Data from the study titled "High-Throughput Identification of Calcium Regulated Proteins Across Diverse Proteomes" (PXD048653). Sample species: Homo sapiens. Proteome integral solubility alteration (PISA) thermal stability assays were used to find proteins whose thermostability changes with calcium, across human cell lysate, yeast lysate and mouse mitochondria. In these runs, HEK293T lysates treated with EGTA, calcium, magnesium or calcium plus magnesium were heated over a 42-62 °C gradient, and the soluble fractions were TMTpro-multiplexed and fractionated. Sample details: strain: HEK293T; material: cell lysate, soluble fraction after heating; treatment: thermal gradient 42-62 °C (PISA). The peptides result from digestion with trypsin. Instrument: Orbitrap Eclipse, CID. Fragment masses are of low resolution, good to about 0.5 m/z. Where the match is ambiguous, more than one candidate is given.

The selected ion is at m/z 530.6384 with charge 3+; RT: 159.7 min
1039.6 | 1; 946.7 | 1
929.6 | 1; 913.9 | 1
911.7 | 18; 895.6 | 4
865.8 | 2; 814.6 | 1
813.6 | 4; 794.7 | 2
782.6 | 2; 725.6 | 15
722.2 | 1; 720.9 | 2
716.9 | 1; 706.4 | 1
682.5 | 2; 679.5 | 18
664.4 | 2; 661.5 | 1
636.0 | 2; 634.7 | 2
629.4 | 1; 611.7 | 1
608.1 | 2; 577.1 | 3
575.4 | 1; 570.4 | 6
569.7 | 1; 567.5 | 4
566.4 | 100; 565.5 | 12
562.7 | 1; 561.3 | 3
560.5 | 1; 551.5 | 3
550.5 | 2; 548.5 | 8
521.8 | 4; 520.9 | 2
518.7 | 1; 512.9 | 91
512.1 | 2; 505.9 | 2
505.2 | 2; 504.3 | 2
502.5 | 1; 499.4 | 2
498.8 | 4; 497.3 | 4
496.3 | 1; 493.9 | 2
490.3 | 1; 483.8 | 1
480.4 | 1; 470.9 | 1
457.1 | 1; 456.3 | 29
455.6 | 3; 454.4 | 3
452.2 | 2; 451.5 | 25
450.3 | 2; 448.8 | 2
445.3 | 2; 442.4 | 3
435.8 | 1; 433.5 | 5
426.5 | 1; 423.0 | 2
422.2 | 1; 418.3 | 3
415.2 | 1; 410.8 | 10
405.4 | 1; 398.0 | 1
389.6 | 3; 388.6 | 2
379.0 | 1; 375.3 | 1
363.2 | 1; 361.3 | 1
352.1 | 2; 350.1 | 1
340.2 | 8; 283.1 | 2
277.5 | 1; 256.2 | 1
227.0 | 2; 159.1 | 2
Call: [TMTpro]-LFC[Carbamidomethyl]WIDK[TMTpro] (confidence 0.50) / [TMTpro]-LFC[Carbamidomethyl]WLDK[TMTpro] (confidence 0.50)
Peak identities (first sequence): y_2 at 566.4 | b_5²⁺ at 512.9 | b_4²⁺ at 456.3 | y_1 at 451.5 | b_4 at 911.7 | y_3 at 679.5 | b_3 at 725.6 | b_2 at 565.5 | y_3²⁺ at 340.2 | b_6²⁺ at 570.4 | y_2 iso1 at 567.5 | b_1 at 418.3 | imm W at 159.1